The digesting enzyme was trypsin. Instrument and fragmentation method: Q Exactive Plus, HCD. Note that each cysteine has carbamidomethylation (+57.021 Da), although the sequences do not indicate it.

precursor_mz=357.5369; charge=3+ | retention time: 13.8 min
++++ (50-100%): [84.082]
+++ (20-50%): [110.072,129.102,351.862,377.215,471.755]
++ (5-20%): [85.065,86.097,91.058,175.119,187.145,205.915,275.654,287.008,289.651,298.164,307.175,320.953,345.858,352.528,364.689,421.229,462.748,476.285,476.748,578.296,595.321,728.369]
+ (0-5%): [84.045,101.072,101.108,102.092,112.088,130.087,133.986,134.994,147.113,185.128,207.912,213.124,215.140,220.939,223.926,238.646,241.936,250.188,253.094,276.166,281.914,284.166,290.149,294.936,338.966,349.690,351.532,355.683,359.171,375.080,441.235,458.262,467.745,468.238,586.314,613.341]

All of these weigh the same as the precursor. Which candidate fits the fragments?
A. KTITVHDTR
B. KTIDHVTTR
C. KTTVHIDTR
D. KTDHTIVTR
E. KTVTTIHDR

Answer: B
Matched b and y fragment ions: 6 for A, 14 for B, 5 for C, 4 for D and 4 for E.

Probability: 99%
Marked peaks: 84.08 = K-NH3 immonium, 86.10 = L/I immonium, 101.11 = a1, 110.07 = H immonium, 112.09 = R-NH3 immonium, 175.12 = y1, 187.15 = int TI-CO, 213.12 = b2-NH3, 215.14 = int TI, 238.65 = y4++, 253.09 = int DH, 276.17 = y2, 289.65 = b5-NH3++, 298.16 = b5++, 307.18 = y5++, 351.53 = precursor-H2O+++, 351.86 = precursor-NH3+++, 355.68 = y6-H2O++, 364.69 = y6++, 377.22 = y3, 421.23 = y7++, 441.24 = b4-NH3, 458.26 = b4, 462.75 = y8-H2O++, 471.76 = y8++, 476.29 = y4, 578.30 = b5-NH3, 595.32 = b5, 613.34 = y5, 728.37 = y6